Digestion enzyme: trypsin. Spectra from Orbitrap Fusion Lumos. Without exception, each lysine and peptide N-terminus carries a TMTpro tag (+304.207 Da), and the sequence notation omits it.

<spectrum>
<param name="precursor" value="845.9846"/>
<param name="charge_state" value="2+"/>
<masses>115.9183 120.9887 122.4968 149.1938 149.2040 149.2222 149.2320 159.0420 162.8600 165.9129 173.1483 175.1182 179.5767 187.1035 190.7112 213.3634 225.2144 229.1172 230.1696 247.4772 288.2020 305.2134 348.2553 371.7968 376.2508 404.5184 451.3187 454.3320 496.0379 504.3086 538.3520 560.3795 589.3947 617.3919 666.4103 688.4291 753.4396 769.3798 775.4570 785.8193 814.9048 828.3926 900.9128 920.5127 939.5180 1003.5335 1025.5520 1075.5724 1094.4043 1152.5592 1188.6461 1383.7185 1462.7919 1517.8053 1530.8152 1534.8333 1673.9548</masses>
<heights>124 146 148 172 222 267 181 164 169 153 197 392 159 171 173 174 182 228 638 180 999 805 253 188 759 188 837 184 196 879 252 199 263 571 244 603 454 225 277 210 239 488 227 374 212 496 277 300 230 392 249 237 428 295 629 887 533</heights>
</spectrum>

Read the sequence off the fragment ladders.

Precursor m/z = 845.9846, charge = 2+, neutral mass = 1689.955 Da.

y-ion ladder, read starting at the C-terminus, from H2O plus a proton (19.018):
y1 451.3187: +432.3009 = K(+304.21)
y2 538.3520: +87.0333 = S
y3 666.4103: +128.0583 = Q
y4 753.4396: +87.0293 = S
y6 1003.5335: +250.0939 = a mass that would fit C + F, or S + Y
Gap between the last y ion and the whole peptide (MH+): 687.43 = a stretch that the mass alone does not identify

Starting from a proton (1.007), the b series reads from the N-terminus:
b1 376.2508: +375.2435 = A with the terminal +304.21
b2 504.3086: +128.0578 = Q
b3 617.3919: +113.0833 = L/I
b4 688.4291: +71.0372 = A
b5 775.4570: +87.0279 = S
b7 1025.5520: +250.0950 = a mass that would fit C + F, or S + Y
From the last b ion to the whole peptide (MH+ - H2O): 647.40 = a stretch that the mass alone does not identify

Between the cleavages of b 775.4570 and y 753.4396, by the precursor mass: 163.07 = Y

For the matched peptide, AQLASYSQSK, the calculated mass is 1689.955 Da. Telling L from I takes more than these masses.

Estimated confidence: 99%
Ions assigned: b2 = 504.3086, y1 = 451.3187, cleaved tag = 305.2134, b1 = 376.2508, b4 = 688.4291, b3 = 617.3919, y6 = 1003.5335, y4 = 753.4396, b6-H2O = 920.5127, b7 = 1025.5520, b5 = 775.4570, a3 = 589.3947, a1 = 348.2553, y2 = 538.3520, y3 = 666.4103